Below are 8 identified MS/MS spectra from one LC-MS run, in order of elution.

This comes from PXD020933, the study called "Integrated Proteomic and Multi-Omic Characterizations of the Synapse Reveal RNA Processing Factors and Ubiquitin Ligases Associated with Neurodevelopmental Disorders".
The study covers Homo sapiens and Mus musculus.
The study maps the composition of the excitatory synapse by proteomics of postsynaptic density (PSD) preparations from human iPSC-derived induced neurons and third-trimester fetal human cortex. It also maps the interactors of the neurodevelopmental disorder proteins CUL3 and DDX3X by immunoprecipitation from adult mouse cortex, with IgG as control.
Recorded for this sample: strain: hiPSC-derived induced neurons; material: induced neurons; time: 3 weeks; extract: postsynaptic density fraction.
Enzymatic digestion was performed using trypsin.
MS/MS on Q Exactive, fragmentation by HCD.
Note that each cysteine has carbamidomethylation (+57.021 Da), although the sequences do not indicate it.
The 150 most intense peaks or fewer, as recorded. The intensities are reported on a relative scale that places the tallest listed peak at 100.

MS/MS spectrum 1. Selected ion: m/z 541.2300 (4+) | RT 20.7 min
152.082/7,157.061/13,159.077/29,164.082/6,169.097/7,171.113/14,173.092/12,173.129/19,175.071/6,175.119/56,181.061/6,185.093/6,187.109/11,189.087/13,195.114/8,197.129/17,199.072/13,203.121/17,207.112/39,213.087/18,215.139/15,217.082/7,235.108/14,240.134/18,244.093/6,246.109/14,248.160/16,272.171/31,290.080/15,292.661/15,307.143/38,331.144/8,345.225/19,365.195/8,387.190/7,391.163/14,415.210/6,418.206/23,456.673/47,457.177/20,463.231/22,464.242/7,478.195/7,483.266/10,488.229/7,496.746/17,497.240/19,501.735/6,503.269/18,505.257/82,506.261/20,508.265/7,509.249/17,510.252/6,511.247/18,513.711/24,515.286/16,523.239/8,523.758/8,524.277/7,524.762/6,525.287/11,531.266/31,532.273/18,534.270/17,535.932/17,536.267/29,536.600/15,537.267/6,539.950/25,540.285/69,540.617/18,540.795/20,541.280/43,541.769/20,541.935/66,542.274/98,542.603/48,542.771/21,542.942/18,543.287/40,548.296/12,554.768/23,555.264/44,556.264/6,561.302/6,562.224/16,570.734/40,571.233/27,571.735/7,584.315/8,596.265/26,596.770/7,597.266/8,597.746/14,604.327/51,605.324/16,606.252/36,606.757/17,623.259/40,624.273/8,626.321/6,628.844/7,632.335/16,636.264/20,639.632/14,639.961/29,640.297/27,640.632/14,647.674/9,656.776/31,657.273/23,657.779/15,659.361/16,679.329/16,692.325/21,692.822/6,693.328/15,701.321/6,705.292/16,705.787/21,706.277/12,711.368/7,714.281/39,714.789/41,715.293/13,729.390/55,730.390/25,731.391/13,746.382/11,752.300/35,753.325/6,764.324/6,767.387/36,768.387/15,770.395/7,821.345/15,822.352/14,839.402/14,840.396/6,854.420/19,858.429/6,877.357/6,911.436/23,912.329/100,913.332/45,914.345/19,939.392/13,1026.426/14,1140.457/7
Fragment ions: 159.077 -> b2, 175.119 -> y1, 246.109 -> b3, 387.190 -> int VDTA, 391.163 -> int FQD, 418.206 -> y3, 478.195 -> int SFQD, 513.711 -> y8(2+), 555.264 -> y4, 556.264 -> y4 iso1, 562.224 -> y9-NH3(2+), 570.734 -> y9(2+), 571.233 -> y9(2+) iso1, 571.735 -> y9(2+) iso2, 597.746 -> y10-NH3(2+), 606.252 -> y10(2+), 606.757 -> y10(2+) iso1, 636.264 -> b6, 656.776 -> y11(2+), 657.273 -> y11(2+) iso1, 657.779 -> y11(2+) iso2, 692.325 -> y5, 693.328 -> y5 iso1, 705.292 -> y12-H2O(2+), 705.787 -> y12-NH3(2+), 714.281 -> y12(2+), 714.789 -> y12(2+) iso1, 715.293 -> y12(2+) iso2, 821.345 -> y14(2+), 939.392 -> y7, 1026.426 -> y8, 1140.457 -> y9
Leading candidate: SASFQDVDTANSSCHHQDR
Conf.: near certain
Other contenders: none in contention

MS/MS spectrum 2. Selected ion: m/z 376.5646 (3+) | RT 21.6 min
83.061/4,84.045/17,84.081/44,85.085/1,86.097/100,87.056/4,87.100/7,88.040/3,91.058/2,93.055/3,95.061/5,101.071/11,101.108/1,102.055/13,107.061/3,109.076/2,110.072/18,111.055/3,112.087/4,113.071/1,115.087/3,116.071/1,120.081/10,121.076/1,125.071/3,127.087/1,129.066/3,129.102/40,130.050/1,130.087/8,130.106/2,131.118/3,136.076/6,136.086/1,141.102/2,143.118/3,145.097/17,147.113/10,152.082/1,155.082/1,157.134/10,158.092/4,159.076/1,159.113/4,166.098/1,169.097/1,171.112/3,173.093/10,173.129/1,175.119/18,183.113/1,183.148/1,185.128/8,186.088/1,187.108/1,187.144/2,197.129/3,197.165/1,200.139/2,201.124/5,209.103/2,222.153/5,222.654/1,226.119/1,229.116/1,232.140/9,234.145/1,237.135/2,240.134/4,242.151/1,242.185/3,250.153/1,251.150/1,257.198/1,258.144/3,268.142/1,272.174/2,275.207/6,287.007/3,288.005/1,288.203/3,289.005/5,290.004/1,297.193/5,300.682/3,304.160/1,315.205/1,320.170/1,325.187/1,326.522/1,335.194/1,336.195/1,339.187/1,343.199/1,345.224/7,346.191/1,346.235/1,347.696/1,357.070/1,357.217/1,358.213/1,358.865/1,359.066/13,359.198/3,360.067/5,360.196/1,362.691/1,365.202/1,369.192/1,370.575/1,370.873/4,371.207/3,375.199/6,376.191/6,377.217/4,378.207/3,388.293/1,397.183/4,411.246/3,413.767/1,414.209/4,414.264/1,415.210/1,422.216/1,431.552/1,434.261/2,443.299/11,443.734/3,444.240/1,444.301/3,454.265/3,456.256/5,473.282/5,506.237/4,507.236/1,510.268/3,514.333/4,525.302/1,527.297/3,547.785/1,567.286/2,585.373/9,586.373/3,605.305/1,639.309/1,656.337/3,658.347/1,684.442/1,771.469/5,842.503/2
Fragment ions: 84.081 -> imm K-NH3, 85.085 -> imm K-NH3 iso1, 86.097 -> imm L/I, 87.100 -> imm L/I iso1, 101.108 -> imm K, 129.102 -> y1-H2O, 130.087 -> y1-NH3, 130.106 -> y1-H2O iso1, 145.097 -> a2, 147.113 -> y1, 155.082 -> b2-H2O, 173.093 -> b2, 222.153 -> y4(2+), 222.654 -> y4(2+) iso1, 240.134 -> int AAP, 242.151 -> int VAA, 257.198 -> y2-H2O, 258.144 -> int ASV, 275.207 -> y2, 297.193 -> int PAK, 343.199 -> int ALAS, 357.217 -> b4, 443.299 -> y4, 444.301 -> y4 iso1, 514.333 -> y5, 525.302 -> b6-H2O, 585.373 -> y6, 586.373 -> y6 iso1, 684.442 -> y7, 771.469 -> y8, 842.503 -> y9
Leading candidate: TALASVAAPAKK
Conf.: near certain
Other contenders: none in contention
Probable second peptide in the scan: QRELEQLGR/3 at m/z 376.88, with 175.119 -> y1, 232.140 -> y2, 345.224 -> y3, 414.209 -> b3, 473.282 -> y4, 527.297 -> b4, 656.337 -> b5

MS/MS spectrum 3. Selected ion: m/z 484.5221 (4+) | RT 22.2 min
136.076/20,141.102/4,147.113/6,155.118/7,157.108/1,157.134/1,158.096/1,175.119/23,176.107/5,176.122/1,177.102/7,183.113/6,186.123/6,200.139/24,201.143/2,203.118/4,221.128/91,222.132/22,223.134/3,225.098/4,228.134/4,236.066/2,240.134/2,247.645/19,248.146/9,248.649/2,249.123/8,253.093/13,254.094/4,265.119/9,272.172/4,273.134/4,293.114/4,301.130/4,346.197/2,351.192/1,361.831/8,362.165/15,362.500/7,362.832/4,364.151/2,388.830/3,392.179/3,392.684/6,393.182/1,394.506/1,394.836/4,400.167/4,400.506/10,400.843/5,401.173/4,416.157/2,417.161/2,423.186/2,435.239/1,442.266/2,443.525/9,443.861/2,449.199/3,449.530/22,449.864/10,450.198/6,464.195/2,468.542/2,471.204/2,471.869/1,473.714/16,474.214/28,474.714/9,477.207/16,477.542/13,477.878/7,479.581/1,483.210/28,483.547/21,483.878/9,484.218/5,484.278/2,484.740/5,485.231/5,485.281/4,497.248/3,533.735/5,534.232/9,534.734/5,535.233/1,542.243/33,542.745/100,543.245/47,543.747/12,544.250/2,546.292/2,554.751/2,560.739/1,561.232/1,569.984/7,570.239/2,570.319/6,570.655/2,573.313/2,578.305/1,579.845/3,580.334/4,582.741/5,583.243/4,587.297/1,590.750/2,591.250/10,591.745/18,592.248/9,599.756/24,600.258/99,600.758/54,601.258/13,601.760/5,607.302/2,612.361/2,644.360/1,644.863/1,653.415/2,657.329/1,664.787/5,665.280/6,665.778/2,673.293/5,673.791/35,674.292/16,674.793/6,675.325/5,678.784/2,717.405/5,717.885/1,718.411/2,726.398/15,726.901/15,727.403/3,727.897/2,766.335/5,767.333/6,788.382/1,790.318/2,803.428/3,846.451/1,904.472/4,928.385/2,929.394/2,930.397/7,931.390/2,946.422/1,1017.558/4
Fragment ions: 147.113 -> y1, 200.139 -> a2, 201.143 -> a2 iso1, 228.134 -> b2, 546.292 -> y5, 569.984 -> y16(3+), 570.319 -> y16(3+) iso1, 570.655 -> y16(3+) iso2, 573.313 -> b16(3+), 675.325 -> y6, 717.885 -> y13-NH3(2+), 726.398 -> y13(2+), 726.901 -> y13(2+) iso1, 727.403 -> y13(2+) iso2, 803.428 -> y7, 904.472 -> y8, 1017.558 -> y9
Leading candidate: NIAGKPSHLLTKEEQAAK
Conf.: very likely
Other contenders: none in contention

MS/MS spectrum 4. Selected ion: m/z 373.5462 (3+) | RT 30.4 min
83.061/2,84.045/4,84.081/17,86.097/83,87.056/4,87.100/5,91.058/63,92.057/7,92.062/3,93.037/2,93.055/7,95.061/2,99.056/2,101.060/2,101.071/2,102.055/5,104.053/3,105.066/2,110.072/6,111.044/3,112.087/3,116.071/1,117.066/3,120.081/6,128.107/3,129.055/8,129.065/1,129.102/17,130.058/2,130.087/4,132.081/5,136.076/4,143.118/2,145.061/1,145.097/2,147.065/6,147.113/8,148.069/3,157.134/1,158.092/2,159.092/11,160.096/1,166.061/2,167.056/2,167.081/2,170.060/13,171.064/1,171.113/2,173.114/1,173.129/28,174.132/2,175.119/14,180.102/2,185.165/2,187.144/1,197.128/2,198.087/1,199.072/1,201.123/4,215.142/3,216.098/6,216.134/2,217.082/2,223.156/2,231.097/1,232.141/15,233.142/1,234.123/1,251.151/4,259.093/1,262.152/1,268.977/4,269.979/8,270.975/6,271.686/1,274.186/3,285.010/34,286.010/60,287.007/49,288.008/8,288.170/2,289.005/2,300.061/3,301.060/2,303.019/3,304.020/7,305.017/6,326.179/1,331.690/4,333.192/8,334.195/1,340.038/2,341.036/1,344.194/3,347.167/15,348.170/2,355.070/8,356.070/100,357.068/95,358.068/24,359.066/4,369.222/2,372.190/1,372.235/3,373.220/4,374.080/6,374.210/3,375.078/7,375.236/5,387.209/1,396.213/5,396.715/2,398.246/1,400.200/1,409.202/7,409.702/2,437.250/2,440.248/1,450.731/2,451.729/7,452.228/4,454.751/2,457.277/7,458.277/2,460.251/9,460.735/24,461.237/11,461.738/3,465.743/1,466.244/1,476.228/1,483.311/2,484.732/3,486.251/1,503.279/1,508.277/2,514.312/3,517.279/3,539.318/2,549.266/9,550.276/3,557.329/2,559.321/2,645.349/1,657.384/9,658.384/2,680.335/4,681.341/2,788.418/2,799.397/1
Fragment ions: 84.045 -> imm E-H2O, 84.081 -> imm K-NH3, 86.097 -> imm L/I, 87.100 -> imm L/I iso1, 101.071 -> imm Q, 102.055 -> imm E, 129.102 -> y1-H2O, 130.087 -> y1-NH3, 147.113 -> y1, 159.092 -> imm W, 160.096 -> imm W iso1, 216.134 -> b2, 326.179 -> b3-H2O, 333.192 -> y2, 334.195 -> y2 iso1, 344.194 -> b3, 440.248 -> b4-NH3, 457.277 -> b4, 458.277 -> b4 iso1, 549.266 -> y4, 657.384 -> b6, 658.384 -> b6 iso1
Leading candidate: SKQLISEWK
Conf.: near certain
Other contenders: none in contention

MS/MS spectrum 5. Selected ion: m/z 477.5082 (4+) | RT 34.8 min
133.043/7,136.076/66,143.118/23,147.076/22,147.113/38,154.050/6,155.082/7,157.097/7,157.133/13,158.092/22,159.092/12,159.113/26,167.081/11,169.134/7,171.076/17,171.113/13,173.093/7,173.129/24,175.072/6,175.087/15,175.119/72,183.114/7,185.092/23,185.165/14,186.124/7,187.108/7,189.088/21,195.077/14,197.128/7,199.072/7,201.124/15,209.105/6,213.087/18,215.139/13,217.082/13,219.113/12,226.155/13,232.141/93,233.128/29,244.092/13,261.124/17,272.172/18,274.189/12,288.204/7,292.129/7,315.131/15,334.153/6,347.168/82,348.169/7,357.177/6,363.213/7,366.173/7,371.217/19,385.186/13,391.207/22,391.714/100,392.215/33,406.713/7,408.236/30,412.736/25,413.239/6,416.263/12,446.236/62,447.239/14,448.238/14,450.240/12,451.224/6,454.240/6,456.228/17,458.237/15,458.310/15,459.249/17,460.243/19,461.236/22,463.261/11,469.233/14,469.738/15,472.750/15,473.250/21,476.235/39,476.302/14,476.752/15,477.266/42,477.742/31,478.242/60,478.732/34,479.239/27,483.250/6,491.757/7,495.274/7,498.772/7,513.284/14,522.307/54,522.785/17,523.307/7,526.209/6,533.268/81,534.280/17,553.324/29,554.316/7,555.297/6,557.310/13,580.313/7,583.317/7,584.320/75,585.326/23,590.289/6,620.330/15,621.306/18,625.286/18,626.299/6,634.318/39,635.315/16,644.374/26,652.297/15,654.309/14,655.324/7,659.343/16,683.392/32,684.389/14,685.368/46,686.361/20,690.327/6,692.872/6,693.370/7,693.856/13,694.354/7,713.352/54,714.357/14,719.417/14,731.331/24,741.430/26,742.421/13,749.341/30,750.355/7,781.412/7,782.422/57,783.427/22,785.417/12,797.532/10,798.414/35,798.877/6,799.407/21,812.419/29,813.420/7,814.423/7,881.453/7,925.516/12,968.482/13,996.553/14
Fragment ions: 133.043 -> imm C(cam), 158.092 -> y1-NH3, 175.119 -> y1, 183.114 -> b2-NH3, 288.204 -> y2, 315.131 -> int NEA, 357.177 -> y5(2+), 391.207 -> b4-NH3, 391.714 -> b7(2+), 392.215 -> b7(2+) iso1, 406.713 -> y6(2+), 408.236 -> b4, 413.239 -> int EALV, 416.263 -> y3, 463.261 -> y7(2+), 473.250 -> parent-NH3(4+), 483.250 -> b9-NH3(2+), 491.757 -> b9(2+), 498.772 -> y8(2+), 553.324 -> y4, 620.330 -> y10(2+), 693.856 -> y11(2+), 694.354 -> y11(2+) iso1, 713.352 -> y5, 714.357 -> y5 iso1, 782.422 -> b7, 783.427 -> b7 iso1, 812.419 -> y6, 813.420 -> y6 iso1, 814.423 -> y6 iso2, 881.453 -> y15-NH3(2+), 925.516 -> y7, 996.553 -> y8
Leading candidate: KAAHIFNEALVCHQIR
Conf.: near certain
Other contenders: none in contention

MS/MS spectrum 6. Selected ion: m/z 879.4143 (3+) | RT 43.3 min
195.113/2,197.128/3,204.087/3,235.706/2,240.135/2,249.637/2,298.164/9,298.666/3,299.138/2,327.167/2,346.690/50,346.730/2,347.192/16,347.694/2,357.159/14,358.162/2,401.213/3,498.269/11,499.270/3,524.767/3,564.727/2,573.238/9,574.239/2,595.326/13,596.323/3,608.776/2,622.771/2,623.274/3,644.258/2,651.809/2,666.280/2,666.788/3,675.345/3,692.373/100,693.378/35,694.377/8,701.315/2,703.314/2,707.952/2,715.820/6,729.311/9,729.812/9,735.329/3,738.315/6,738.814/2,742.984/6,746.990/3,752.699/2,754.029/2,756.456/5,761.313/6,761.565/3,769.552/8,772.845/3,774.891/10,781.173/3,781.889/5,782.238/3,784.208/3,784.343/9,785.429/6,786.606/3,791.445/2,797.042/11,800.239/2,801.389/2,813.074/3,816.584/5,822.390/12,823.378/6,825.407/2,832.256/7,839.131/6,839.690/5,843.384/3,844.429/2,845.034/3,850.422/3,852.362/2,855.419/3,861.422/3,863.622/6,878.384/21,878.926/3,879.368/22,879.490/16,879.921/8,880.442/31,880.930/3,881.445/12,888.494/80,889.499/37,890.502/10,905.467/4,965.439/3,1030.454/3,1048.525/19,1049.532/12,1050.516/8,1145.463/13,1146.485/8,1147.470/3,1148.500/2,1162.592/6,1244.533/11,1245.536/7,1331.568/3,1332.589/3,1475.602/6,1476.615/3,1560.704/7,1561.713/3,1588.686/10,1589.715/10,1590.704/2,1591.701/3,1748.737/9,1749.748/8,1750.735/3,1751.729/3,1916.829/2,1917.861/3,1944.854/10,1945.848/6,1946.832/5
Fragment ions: 195.113 -> int PP, 197.128 -> int PV, 249.637 -> y4(2+), 298.164 -> y5(2+), 298.666 -> y5(2+) iso1, 346.690 -> y6(2+), 347.192 -> y6(2+) iso1, 347.694 -> y6(2+) iso2, 357.159 -> int CPV, 358.162 -> int CPV iso1, 401.213 -> y3, 498.269 -> y4, 499.270 -> y4 iso1, 524.767 -> y9(2+), 564.727 -> b10-NH3(2+), 573.238 -> b5, 574.239 -> b5 iso1, 595.326 -> y5, 622.771 -> b11(2+), 623.274 -> b11(2+) iso1, 666.280 -> b12(2+), 666.788 -> b12(2+) iso1, 675.345 -> y6-NH3, 692.373 -> y6, 693.378 -> y6 iso1, 694.377 -> y6 iso2, 729.311 -> b14-H2O(2+), 729.812 -> b14-H2O(2+) iso1, 738.315 -> b14(2+), 738.814 -> b14(2+) iso1, 791.445 -> y7, 888.494 -> y8, 889.499 -> y8 iso1, 890.502 -> y8 iso2, 1048.525 -> y9, 1049.532 -> y9 iso1, 1145.463 -> b10, 1244.533 -> b11, 1245.536 -> b11 iso1, 1331.568 -> b12, 1475.602 -> b14, 1476.615 -> b14 iso1, 1560.704 -> a15, 1561.713 -> a15 iso1, 1588.686 -> b15, 1748.737 -> b16, 1749.748 -> b16 iso1, 1944.854 -> b18, 1945.848 -> b18 iso1
Leading candidate: AVCQNDRGEDVSGSLCPVPPPPER
Conf.: near certain
Other contenders: none in contention

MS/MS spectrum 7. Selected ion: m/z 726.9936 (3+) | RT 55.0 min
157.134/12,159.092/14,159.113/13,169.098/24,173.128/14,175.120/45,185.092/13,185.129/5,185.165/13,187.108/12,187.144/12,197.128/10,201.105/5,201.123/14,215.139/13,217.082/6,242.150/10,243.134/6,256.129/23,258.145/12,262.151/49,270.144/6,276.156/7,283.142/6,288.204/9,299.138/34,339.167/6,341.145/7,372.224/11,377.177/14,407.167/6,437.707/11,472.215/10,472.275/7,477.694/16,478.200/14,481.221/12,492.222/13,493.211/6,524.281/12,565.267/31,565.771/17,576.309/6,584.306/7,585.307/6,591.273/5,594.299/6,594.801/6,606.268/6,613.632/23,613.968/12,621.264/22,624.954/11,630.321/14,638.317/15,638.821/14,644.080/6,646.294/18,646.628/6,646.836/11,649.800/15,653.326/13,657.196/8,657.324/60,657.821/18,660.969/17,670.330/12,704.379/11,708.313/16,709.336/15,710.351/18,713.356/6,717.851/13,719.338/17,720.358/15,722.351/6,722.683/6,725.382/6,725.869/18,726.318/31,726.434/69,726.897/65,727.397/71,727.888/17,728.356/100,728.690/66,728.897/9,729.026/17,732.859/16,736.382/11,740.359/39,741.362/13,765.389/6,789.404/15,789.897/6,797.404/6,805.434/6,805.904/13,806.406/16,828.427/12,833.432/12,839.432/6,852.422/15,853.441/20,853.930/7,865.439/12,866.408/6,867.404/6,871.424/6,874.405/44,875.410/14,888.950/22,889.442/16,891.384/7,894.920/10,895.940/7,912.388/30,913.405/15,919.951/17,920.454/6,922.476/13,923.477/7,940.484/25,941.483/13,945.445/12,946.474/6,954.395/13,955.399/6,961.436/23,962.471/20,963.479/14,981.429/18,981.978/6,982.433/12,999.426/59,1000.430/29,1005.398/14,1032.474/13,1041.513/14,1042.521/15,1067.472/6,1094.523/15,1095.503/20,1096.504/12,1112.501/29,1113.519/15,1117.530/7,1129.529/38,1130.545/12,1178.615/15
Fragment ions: 258.145 -> y2-H2O, 276.156 -> y2, 477.694 -> b7(2+), 478.200 -> b7(2+) iso1, 492.222 -> y4, 708.313 -> y6, 912.388 -> y8, 954.395 -> b7, 955.399 -> b7 iso1, 981.429 -> y9-H2O, 982.433 -> y9-H2O iso1, 999.426 -> y9, 1000.430 -> y9 iso1, 1067.472 -> b8, 1095.503 -> y10-NH3, 1096.504 -> y10-NH3 iso1, 1112.501 -> y10
Leading candidate: VCKDCYQIISGFTDSEEK
Conf.: very likely
Other contenders: none in contention

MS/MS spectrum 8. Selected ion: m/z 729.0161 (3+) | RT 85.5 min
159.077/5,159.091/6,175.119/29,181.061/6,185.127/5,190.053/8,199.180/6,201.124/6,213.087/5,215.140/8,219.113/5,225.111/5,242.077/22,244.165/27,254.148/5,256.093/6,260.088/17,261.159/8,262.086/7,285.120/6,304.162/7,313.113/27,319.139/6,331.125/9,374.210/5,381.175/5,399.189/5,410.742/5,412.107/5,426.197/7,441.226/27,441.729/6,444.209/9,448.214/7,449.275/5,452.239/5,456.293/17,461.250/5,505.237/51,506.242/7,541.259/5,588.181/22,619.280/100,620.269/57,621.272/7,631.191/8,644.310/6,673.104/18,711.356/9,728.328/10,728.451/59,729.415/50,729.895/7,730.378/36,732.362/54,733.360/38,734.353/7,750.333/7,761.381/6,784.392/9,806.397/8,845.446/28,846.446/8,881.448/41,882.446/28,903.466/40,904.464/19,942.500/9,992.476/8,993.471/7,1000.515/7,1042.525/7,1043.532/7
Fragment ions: 159.077 -> int SA, 175.119 -> y1, 185.127 -> int AL, 219.113 -> int FA, 242.077 -> b3-H2O, 260.088 -> b3, 261.159 -> int LF, 262.086 -> int NM[Oxidation], 304.162 -> y2, 313.113 -> b4-H2O, 319.139 -> int NGF, 331.125 -> b4, 374.210 -> int M[Oxidation]LI, 426.197 -> b5-H2O, 444.209 -> b5, 448.214 -> y4, 505.237 -> y5, 506.242 -> y5 iso1, 619.280 -> y6, 644.310 -> b7-H2O, 732.362 -> y7, 733.360 -> y7 iso1, 761.381 -> b8, 845.446 -> y8, 846.446 -> y8 iso1, 992.476 -> y9, 993.471 -> y9 iso1, 1042.525 -> y10-CH4SO, 1043.532 -> y10-CH4SO iso1
Leading candidate: GDSALFAVNGFNM[Oxidation]LINGGSER
Conf.: near certain
Other contenders: none in contention